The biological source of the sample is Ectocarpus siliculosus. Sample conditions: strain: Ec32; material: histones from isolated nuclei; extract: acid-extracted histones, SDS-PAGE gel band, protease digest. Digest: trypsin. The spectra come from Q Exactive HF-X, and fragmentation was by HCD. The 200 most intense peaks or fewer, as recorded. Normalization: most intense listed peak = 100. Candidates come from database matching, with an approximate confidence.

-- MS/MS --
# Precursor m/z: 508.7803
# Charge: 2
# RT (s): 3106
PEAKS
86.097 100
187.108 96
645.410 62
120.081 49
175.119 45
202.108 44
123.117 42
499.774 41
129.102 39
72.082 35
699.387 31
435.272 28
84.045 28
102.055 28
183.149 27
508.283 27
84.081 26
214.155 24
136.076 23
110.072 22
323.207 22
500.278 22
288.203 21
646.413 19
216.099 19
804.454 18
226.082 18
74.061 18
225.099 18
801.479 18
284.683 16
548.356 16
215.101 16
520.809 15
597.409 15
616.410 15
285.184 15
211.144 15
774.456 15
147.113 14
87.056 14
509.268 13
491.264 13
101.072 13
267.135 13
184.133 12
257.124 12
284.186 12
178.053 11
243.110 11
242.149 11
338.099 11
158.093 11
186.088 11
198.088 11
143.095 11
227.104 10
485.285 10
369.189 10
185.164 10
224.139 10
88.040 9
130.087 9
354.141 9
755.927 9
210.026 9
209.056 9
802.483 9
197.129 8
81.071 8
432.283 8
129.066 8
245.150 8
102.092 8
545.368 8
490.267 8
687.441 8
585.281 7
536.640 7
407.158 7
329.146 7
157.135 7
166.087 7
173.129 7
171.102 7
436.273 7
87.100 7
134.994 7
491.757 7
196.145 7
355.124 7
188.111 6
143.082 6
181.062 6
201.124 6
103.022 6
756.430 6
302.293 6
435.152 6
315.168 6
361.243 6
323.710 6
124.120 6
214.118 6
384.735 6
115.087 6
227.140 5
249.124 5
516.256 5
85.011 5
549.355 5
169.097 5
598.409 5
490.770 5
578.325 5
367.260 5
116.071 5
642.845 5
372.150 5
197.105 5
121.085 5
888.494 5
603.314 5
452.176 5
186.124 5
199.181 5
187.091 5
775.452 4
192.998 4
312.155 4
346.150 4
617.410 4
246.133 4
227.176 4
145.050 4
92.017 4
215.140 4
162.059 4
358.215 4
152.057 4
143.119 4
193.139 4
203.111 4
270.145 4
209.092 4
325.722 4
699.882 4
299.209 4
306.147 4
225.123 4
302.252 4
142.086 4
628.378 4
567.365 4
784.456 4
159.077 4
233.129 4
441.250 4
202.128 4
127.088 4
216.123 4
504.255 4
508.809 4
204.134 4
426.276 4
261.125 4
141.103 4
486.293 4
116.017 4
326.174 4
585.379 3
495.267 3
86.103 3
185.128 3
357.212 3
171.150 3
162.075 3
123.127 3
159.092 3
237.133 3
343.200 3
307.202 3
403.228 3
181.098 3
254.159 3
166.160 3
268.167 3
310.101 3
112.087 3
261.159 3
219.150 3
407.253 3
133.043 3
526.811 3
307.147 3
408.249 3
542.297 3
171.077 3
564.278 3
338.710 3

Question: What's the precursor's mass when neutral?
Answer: (m/z − 1.00728) × 2 = 1015.546 Da.

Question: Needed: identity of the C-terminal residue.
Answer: R, arginine.

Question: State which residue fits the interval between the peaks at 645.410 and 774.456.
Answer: The spacing comes out at 129.046. That corresponds to glutamate (E), residue mass 129.043.

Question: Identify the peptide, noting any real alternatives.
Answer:
1. QNEPLFLR: 0.99

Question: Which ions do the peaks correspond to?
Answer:
84.05,imm E-H2O
86.10,imm L/I
87.06,imm N
87.10,imm L/I 13C
101.07,a1
102.06,imm E
112.09,imm R-NH3
120.08,imm F
121.09,imm F 13C
158.09,y1-NH3
175.12,y1
225.10,b2-H2O
226.08,b2-NH3
243.11,b2
288.20,y2
323.21,y5++
323.71,y5++ 13C
354.14,b3-H2O
355.12,b3-NH3
358.22,int. PLF
372.15,b3
435.27,y3
436.27,y3 13C
452.18,b4-NH3
499.77,precursor-H2O++
500.28,precursor-H2O++ 13C
548.36,y4
549.36,y4 13C
564.28,b5-H2O
628.38,y5-NH3
645.41,y5
646.41,y5 13C
774.46,y6
775.45,y6 13C
888.49,y7

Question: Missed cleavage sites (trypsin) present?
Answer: Zero missed sites.

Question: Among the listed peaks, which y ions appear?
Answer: y1, y2, y3, y4, y5, y6 and y7.

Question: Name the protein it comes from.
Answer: Trafficking protein particle complex subunit 2-like protein (Esi_0014_0058, D8LEU3), residues 11 to 18.